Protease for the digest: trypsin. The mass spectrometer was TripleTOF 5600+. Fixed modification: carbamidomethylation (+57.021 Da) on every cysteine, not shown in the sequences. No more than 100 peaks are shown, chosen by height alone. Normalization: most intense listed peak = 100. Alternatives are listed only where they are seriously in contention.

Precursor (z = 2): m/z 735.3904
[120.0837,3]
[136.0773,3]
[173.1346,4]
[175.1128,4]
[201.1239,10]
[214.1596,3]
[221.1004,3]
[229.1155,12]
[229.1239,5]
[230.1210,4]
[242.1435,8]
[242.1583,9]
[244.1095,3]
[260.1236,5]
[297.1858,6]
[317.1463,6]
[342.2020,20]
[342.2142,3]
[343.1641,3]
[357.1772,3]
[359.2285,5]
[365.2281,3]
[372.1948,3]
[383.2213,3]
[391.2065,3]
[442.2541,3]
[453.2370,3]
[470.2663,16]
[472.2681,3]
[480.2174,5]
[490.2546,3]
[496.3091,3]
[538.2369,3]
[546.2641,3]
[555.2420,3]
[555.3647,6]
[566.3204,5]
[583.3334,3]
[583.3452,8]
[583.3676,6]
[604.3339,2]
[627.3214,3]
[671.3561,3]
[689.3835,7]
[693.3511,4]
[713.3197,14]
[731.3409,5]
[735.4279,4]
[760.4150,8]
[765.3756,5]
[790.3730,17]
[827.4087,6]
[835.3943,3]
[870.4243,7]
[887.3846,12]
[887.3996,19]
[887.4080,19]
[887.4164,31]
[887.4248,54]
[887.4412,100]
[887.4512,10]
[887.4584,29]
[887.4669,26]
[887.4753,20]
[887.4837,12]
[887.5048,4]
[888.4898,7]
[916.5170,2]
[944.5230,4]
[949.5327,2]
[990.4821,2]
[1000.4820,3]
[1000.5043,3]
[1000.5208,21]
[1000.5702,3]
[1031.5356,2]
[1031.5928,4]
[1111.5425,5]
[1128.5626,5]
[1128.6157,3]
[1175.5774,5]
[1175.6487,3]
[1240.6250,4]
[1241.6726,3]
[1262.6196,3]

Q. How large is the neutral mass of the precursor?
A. Evaluating 2 × (m/z − 1.00728) gives 1468.766 Da.

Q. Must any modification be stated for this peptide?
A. None.

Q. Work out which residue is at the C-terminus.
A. Arginine (R).

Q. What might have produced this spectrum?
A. DLLQLPPFQQDR (99%)

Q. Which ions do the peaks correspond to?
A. F immonium 120.0837 | a2 201.1239 | b2 229.1155 | b2 13C 230.1210 | b3 342.2020 | b4-NH3 453.2370 | b4 470.2663 | y4 546.2641 | b5-NH3 566.3204 | b5 583.3452 | b7-NH3 760.4150 | y6 790.3730 | y7-NH3 870.4243 | y7 887.4412 | y8 1000.5208 | y9-NH3 1111.5425 | y9 1128.5626 | y10 1241.6726

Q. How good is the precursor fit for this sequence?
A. The calculated m/z comes out at 735.3910, for an error of -0.8 ppm.

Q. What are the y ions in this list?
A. y4, y6, y7, y8, y9 and y10.

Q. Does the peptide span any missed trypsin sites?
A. None were missed.

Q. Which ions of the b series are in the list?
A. b2, b3, b4 and b5.